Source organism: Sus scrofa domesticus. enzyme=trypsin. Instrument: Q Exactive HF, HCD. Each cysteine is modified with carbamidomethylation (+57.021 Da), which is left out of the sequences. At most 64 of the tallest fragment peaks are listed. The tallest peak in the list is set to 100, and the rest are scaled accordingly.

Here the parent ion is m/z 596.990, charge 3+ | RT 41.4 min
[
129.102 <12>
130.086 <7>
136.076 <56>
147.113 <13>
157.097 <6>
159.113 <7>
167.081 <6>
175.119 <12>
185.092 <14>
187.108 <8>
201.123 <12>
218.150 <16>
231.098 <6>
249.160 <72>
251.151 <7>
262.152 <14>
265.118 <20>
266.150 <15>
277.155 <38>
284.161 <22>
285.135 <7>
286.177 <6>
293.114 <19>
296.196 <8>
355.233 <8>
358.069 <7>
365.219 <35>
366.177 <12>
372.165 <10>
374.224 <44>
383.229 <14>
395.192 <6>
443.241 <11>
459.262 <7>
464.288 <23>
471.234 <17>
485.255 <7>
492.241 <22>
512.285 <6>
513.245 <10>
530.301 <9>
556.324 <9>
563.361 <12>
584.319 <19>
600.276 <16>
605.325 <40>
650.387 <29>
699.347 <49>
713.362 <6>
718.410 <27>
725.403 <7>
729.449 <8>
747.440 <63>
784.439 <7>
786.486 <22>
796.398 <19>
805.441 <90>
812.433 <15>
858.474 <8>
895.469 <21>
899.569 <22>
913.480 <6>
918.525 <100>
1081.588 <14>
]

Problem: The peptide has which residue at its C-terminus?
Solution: It is lysine (K).

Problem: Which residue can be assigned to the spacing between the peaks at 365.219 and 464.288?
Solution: The observed gap, 99.069, agrees with the residue mass of valine (V), 99.068.

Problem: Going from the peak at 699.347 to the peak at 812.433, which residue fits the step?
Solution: Subtraction gives 113.086, which matches the residue mass of leucine or isoleucine (L/I) (113.084).

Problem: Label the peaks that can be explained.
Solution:
  147.113 y1
  218.150 y2
  365.219 y3
  464.288 y4
  563.361 y5
  650.387 y6
  747.440 y7
  374.224 y7++
  187.108 b2
  471.234 b4
  584.319 b5
  699.347 b6
  812.433 b7
  913.480 b8
  129.102 y1-H2O
  130.086 y1-NH3
  201.123 y2-NH3
  858.474 y8-H2O
  895.469 b8-H2O
  159.113 a2
  443.241 a4
  556.324 a5
  784.439 a7
  266.150 internal PSV-H2O
  284.161 internal PSV
  286.177 internal SVV
  366.177 internal HLD
  372.165 internal SFH
  383.229 internal PSVV
  513.245 internal FHLD
  530.301 internal PSVVF

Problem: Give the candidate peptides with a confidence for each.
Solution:
1) VSFHLDITEPSVVFAK (almost certain, 99%)

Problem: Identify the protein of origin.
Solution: Obscurin (OBSCN, A0A8W4FKS7), residues 1634 to 1649; it is shared, with other genes numbering 1.